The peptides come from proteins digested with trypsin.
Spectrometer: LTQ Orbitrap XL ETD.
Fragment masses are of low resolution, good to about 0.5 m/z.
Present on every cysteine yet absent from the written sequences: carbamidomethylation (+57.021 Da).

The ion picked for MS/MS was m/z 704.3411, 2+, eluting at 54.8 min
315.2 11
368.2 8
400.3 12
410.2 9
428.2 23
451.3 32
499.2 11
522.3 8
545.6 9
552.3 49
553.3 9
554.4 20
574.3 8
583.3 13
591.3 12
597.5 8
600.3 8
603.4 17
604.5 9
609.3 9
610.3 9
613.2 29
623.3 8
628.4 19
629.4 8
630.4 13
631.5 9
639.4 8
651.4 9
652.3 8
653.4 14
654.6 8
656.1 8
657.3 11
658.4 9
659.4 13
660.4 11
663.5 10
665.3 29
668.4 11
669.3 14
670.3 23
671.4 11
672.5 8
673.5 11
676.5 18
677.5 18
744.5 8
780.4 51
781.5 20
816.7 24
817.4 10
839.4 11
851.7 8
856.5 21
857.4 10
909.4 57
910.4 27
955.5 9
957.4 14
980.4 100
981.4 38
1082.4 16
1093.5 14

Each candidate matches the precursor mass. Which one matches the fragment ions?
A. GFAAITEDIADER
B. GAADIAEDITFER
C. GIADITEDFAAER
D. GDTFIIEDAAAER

Selected: B, GAADIAEDITFER. Totals of matched b and y ions: 1 for A, 14 for B, 1 for C and 0 for D.

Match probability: 99%
Interpreted peaks: 451.3 -> y3; 552.3 -> y4; 665.3 -> y5; 780.4 -> y6; 909.4 -> y7; 980.4 -> y8; 1093.5 -> y9; 315.2 -> b4; 428.2 -> b5; 499.2 -> b6; 628.4 -> b7; 957.4 -> b10; 410.2 -> b5-H2O; 610.3 -> b7-H2O; 400.3 -> a5; 553.3 -> y4 M+1; 629.4 -> b7 M+1; 781.5 -> y6 M+1; 910.4 -> y7 M+1; 981.4 -> y8 M+1